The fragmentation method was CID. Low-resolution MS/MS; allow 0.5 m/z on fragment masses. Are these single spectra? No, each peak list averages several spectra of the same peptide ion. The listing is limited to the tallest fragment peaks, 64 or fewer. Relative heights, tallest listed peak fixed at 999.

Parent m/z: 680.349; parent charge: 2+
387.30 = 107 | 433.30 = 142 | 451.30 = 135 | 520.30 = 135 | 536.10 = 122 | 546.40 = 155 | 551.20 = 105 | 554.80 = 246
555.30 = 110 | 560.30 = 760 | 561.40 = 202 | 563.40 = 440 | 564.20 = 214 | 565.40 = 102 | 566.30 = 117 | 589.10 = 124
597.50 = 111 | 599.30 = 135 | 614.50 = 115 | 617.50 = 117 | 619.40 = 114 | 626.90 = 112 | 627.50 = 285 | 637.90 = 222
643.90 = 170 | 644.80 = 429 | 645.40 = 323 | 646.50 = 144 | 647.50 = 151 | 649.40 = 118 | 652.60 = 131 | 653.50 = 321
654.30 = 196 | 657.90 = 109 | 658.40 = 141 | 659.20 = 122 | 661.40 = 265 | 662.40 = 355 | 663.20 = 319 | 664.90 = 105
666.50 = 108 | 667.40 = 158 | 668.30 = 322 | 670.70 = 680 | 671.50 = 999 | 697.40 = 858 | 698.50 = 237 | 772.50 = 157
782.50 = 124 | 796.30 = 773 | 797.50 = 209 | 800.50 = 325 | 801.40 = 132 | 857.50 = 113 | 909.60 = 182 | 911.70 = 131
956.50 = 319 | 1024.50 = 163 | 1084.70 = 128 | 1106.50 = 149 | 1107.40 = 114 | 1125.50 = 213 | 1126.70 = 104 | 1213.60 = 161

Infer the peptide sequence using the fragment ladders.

Precursor m/z 680.349, charge 2+, neutral mass 1358.683 Da.

Take water plus a proton (19.018) as the start and read the y series from the C-terminus:
y? 560.30: +541.28 = an unresolved gap
y? 697.40: +137.10 = H
y? 796.30: +98.90 = V
y? 909.60: +113.30 = L/I
y? 1024.50: +114.90 = D
y? 1125.50: +101.00 = T
What is left from the last y ion to MH+: 234.19 = an unresolved gap

b fragments, read from the N-terminus, starting with one proton (1.007):
b? 451.30: +450.29 = an unresolved gap
b? 800.50: +349.20 = a gap consistent with W + Y
b? 857.50: +57.00 = G
b? 956.50: +99.00 = V
b? 1084.70: +128.20 = K/Q
b? 1213.60: +128.90 = E
The gap from the last b ion to the whole peptide (MH+, less water) is 128.08, which corresponds to K/Q

The steps fix <234.19>TDLVHGV(K/Q)E(K/Q), where a mass stands for residues that they leave open. Leu and Ile weigh the same, so both are written L.

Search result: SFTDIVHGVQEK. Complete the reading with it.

234.19 Da is SF, whose residues add up to 234.100.
The whole peptide comes to 1358.683 Da, against 1358.683 measured.

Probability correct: 99%
Annotation:
precursor-H2O++: 671.50
y6+: 697.40
y7+: 796.30
y5+: 560.30
y10++: 563.40
b7+: 800.50
b6-H2O+: 645.40
b9+: 956.50
y6+ iso1: 698.50
y10+: 1125.50
y5+ iso1: 561.40
y8+: 909.60
y9+: 1024.50
b11+: 1213.60
b5-H2O+: 546.40
b6-H2O+ iso1: 646.50
b4-H2O+: 433.30
b4+: 451.30
b7+ iso1: 801.40
b10+: 1084.70
b8+: 857.50
y10+ iso1: 1126.70